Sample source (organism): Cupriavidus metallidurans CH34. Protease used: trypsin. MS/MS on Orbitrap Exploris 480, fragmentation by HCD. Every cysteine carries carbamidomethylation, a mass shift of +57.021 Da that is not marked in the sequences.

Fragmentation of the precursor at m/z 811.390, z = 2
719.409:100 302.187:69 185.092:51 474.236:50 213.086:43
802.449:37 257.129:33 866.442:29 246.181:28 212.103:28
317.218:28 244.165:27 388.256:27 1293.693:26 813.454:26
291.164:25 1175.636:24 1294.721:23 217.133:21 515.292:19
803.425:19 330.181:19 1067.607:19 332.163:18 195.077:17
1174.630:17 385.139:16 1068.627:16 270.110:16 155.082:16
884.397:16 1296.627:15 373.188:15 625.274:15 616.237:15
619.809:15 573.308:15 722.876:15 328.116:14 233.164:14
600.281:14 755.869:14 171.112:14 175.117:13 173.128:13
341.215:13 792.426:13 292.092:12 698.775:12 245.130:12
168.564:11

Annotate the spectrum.
185.09  a2
195.08  b2-H2O
213.09  b2
246.18  y2
317.22  y3
373.19  internal-PFQ
388.26  y4
474.24  internal-PAYAA
619.81  y11^2+
719.41  y7
802.45  y8-CH4SO
866.44  y8
1174.63  y11-CH4SO
1175.64  y11-CH4SO 13C

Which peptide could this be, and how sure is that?
1. DPNGPFQM(ox)PAYAAVK - 99%

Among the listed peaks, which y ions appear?
y2, y3, y4, y7, y8 and y11.

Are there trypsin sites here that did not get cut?
None.

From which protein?
Leucine/isoleucine/valine transporter subunit, periplasmic-binding component of ABC superfamily (livK1, Q1LKG9), residues 300 to 314.